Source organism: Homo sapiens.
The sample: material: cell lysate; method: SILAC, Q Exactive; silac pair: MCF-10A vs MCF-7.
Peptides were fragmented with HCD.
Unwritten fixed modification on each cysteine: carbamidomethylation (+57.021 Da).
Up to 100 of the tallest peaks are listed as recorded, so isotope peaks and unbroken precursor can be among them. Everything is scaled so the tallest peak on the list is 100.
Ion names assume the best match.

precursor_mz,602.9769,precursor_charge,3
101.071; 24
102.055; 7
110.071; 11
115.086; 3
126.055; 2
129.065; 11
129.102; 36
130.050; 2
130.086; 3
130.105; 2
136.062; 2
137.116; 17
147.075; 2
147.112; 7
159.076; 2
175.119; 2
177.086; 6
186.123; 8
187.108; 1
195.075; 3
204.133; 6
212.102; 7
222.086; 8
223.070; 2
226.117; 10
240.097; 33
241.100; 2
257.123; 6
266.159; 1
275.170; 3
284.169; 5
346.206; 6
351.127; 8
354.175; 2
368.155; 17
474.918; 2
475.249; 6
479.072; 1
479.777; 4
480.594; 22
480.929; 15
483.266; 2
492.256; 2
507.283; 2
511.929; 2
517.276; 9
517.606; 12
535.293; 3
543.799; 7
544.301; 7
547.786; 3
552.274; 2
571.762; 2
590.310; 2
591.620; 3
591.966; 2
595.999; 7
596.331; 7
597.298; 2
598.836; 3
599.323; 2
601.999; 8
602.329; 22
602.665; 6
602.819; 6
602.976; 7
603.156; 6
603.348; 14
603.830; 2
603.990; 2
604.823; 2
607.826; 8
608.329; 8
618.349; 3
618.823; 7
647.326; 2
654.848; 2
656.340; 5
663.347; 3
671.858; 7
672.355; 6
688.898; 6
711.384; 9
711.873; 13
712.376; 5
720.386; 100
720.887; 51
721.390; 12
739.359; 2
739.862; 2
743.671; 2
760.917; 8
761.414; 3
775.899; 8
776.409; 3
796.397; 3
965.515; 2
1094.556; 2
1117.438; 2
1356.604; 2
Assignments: 101.07 -> imm. Q, 102.06 -> imm. E, 129.07 -> int(GA), 129.10 -> y1-H2O, 130.09 -> y1-NH3, 130.11 -> y1-H2O M+1, 147.11 -> y1, 186.12 -> y2-H2O, 187.11 -> y2-NH3, 204.13 -> y2, 212.10 -> a2, 222.09 -> b2-H2O, 223.07 -> b2-NH3, 226.12 -> int(QP), 240.10 -> b2, 241.10 -> b2 M+1, 257.12 -> int(QQ), 275.17 -> y3, 346.21 -> y4, 351.13 -> b3-NH3, 354.18 -> int(QQP), 368.16 -> b3, 475.25 -> y5, 479.78 -> y10²⁺, 480.59 -> y14³⁺, 480.93 -> y14³⁺ M+1, 535.29 -> y11-NH3²⁺, 543.80 -> y11²⁺, 544.30 -> y11²⁺ M+1, 597.30 -> prec-NH3³⁺, 599.32 -> y12-NH3²⁺, 602.98 -> prec³⁺, 607.83 -> y12²⁺, 608.33 -> y12²⁺ M+1, 663.35 -> y13-NH3²⁺, 671.86 -> y13²⁺, 672.36 -> y13²⁺ M+1, 711.38 -> y14-H2O²⁺, 711.87 -> y14-NH3²⁺, 712.38 -> y14-NH3²⁺ M+1, 720.39 -> y14²⁺, 720.89 -> y14²⁺ M+1, 721.39 -> y14²⁺ M+2, 775.90 -> y15-NH3²⁺
Best hit: [-17.0265]-QQQPQQQRGAAKEAAGK, confident
Modifications: cyclisation to pyroglutamate on the N-terminus; Calculated mass: 1805.9133 Da; Mass error: -2.4 ppm; Intensity explained: 68%; Bonds covered: 11 of 16; Protein: Heterogeneous nuclear ribonucleoprotein U (HNRNPU, Q00839); Protein positions: 170-186; Precursor neutral mass: 1805.909 Da; Residues whose order the peaks leave open: Q1-Q2, R8-K12